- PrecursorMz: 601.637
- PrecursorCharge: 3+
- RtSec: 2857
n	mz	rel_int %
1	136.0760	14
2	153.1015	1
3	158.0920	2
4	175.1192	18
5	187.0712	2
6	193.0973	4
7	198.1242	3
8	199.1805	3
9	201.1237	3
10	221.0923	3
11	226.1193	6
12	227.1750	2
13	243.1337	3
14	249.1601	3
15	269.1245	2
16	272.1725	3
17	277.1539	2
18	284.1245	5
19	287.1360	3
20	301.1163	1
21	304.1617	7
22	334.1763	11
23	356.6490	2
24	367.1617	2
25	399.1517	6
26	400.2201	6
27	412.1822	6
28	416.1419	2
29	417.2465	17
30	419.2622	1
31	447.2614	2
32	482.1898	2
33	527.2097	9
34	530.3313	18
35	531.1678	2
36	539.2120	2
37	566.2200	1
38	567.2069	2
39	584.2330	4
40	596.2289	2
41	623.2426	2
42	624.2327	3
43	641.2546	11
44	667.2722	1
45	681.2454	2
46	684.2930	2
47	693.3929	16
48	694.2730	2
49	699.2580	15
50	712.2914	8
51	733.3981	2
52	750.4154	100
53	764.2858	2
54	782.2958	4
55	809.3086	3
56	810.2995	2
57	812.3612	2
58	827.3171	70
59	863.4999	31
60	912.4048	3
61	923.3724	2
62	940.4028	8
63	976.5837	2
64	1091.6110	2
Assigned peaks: 175.1192 (y1 +R) | 304.1617 (y2 +E) | 417.2465 (y3 +L) | 530.3313 (y4 +I) | 693.3929 (y5 +Y) | 750.4154 (y6 +G) | 863.4999 (y7 +L) | 976.5837 (y8 +I) | 1091.6110 (y9 +D) | 226.1193 (b2 +(+57.02)-AP) | 412.1822 (b4 +AD) | 527.2097 (b5 +D) | 584.2330 (b6 +G) | 641.2546 (b7 +G) | 712.2914 (b8 +A) | 827.3171 (b9 +D) | 940.4028 (b10 +I) | 158.0920 (y1-NH3) | 287.1360 (y2-NH3) | 400.2201 (y3-NH3) | 566.2200 (b6-H2O) | 623.2426 (b7-H2O) | 694.2730 (b8-H2O) | 809.3086 (b9-H2O) | 198.1242 (a2) | 684.2930 (a8) | 912.4048 (a10) | 187.0712 (int AD) | 193.0973 (int GY-CO) | 199.1805 (int IL-CO) | 221.0923 (int GY) | 227.1750 (int IL) | 243.1337 (int LE) | 249.1601 (int YI-CO) | 277.1539 (int YI) | 284.1245 (int PAD) | 301.1163 (int DGGA) | 334.1763 (int LGY) | 399.1517 (int PADD) | 447.2614 (int ILGY) | 136.0760 (immonium Y)
Rank 1: (+57.02)-APADDGGADILGYILER, probability 0.70

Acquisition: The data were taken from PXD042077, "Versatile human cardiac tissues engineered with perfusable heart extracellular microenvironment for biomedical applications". Taxon: Sus scrofa domesticus. The sample: material: decellularized heart extracellular matrix hydrogel. The protein sample was treated with trypsin for digestion. Acquisition details: instrument Q Exactive HF, fragmentation HCD.